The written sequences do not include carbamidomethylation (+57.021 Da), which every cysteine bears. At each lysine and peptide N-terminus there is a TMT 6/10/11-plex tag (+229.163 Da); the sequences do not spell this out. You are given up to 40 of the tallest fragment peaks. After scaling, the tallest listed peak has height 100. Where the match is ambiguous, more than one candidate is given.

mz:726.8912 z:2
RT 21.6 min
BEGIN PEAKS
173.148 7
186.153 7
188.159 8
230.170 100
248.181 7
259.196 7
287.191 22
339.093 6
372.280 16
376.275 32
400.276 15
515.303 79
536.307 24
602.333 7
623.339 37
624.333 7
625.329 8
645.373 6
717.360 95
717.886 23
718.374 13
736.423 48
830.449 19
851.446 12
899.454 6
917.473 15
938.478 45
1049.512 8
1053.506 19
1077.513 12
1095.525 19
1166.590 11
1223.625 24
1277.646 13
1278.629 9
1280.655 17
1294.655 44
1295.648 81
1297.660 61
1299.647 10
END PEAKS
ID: GLDSDLSCK
Conf.: high
PTMs: only the fixed ones | Share of listed intensity explained: 66% | Bonds covered: 8 of 8 | Source protein: Pigment epithelium-derived factor (SERPINF1, P36955) | Location: 254-262 | Organism: Homo sapiens | Observed mass: 1451.768 Da
Assigned peaks: {"tag ion": 230.170, "b5": 717.360, "b3": 515.303, "y4": 736.423, "y6": 938.478, "y3": 623.339, "y1": 376.275, "y2": 536.307, "p-H2O^2+": 717.886, "b1": 287.191, "y7": 1053.506, "b6": 830.449, "a2": 372.280, "b2": 400.276, "b7": 917.473, "p-NH3^2+": 718.374, "y5": 851.446, "b8": 1077.513, "y8": 1166.590, "a8": 1049.512, "a1": 259.196, "b4": 602.333}

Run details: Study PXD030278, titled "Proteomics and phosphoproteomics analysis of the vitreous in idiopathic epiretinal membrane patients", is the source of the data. Species: Homo sapiens. Recorded for this sample: material: vitreous humor. The sample was digested using trypsin. Instrument = Orbitrap Exploris 480; fragmentation = HCD.